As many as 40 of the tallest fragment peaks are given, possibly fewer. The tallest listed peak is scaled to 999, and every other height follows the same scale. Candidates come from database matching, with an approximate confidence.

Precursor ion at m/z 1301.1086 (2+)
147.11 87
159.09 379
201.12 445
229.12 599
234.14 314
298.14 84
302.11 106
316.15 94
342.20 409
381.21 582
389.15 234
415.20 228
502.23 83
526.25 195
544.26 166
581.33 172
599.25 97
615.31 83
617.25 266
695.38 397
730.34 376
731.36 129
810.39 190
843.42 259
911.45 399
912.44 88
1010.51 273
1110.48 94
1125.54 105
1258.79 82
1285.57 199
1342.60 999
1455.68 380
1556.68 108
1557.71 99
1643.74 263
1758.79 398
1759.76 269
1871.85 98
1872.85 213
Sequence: DLLSDWLDSTLGC[+57.0215]DVTDNSIFSK
Reliability: almost certain, 99%
Modified residues: carbamidomethylation on C13
Error: +2.9 ppm
Explained intensity: 87%
Bonds covered: 18 of 22
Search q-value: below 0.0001
From protein: Cysteine--tRNA ligase, cytoplasmic (CARS1, P49589)
Taxon: Homo sapiens
Precursor neutral mass: 2600.203 Da
Ion assignments: y12 1342.60, b2 229.12, y3 381.21, a2 201.12, b3 342.20, y8 911.45, y16 1758.79, y6 695.38, y13 1455.68, imm. W 159.09, b6 730.34, y2 234.14, y9 1010.51, y15 1643.74, b7 843.42, int. SDW 389.15, int. DWL 415.20, y17 isotope 1872.85, y11 1285.57, b5-H2O 526.25, y7 810.39, y5 581.33, b5 544.26, int. DW 302.11, y10 1125.54, y17 1871.85, int. LSD 316.15, y1 147.11, int. LSD-H2O 298.14, int. LSDW 502.23

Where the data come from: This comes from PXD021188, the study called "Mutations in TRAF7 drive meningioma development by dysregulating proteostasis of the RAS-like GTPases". The analysed material came from Homo sapiens. The sample: material: primary meningeal cells; extract: tryptic digest, total proteome. Enzymatic digestion was performed using trypsin. Acquired on Q Exactive HF.